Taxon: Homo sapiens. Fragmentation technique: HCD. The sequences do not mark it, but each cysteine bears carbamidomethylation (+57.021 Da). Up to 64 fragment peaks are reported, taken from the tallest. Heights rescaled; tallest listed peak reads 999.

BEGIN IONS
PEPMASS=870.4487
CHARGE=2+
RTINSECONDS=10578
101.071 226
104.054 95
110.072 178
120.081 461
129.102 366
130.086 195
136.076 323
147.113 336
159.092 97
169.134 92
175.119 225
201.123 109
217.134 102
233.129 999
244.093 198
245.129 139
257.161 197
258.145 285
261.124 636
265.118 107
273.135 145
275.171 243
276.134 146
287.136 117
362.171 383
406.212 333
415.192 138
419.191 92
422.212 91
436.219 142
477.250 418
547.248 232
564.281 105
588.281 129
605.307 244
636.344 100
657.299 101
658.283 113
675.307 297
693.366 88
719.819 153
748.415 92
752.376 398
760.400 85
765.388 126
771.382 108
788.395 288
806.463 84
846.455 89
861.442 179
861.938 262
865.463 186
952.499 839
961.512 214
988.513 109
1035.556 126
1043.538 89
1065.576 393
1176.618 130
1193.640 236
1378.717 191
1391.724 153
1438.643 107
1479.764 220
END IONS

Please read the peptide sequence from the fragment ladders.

The precursor's neutral mass is 1738.883 Da, given m/z 870.4487 and charge 2+.

y fragments, read from the C-terminus, starting with one water and one proton (19.018):
y1 147.113: +128.095 = K
y2 275.171: +128.058 = Q
y3 406.212: +131.041 = M
y4 477.250: +71.038 = A
y5 605.307: +128.057 = Q
y6 752.376: +147.069 = F
y7 865.463: +113.087 = L/I
y8 952.499: +87.036 = S
y9 1065.576: +113.077 = L/I
y10 1193.640: +128.064 = Q
y12 1378.717: +185.077 = possibly A + N, or G + Q (order not shown)
y13 1479.764: +101.047 = T
Subtracting the last y ion from MH+: 260.13 = possibly L/I + M(+15.99), or P + Y (order not shown)

b series read N-terminus first; origin at a proton (1.007):
b2 261.124: +260.117 = possibly L/I + M(+15.99), or P + Y (order not shown)
b3 362.171: +101.047 = T
b4 419.191: +57.020 = G
b5 547.248: +128.057 = Q
b6 675.307: +128.059 = Q
b7 788.395: +113.088 = L/I
b9 988.513: +200.118 = possibly L/I + S, or T + V (order not shown)

These singly charged ions give only part of the sequence: [260.117]TGQQLSLFQAMQK. Each L may be isoleucine.

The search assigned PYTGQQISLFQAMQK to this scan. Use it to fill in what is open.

PY accounts for the 260.117 gap (calc. 260.116).
Whole peptide: calculated 1738.871 Da, measured 1738.883.

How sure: 99%
Peak assignments:
101.07 Q immonium
104.05 M immonium
120.08 F immonium
129.10 y1-H2O
130.09 y1-NH3
136.08 Y immonium
147.11 y1
201.12 int(IS)
233.13 a2
257.16 y2-H2O
258.15 y2-NH3
261.12 b2
265.12 int(YT)
275.17 y2
276.13 int(FQ)
287.14 int(TGQ)
362.17 b3
406.21 y3
415.19 int(TGQQ)
419.19 b4
477.25 y4
547.25 b5
588.28 y5-NH3
605.31 y5
657.30 b6-H2O
658.28 b6-NH3
675.31 b6
752.38 y6
760.40 a7
788.40 b7
861.44 precursor-H2O++
861.94 precursor-NH3++
865.46 y7
952.50 y8
988.51 b9
1065.58 y9
1176.62 y10-NH3
1193.64 y10
1378.72 y12
1479.76 y13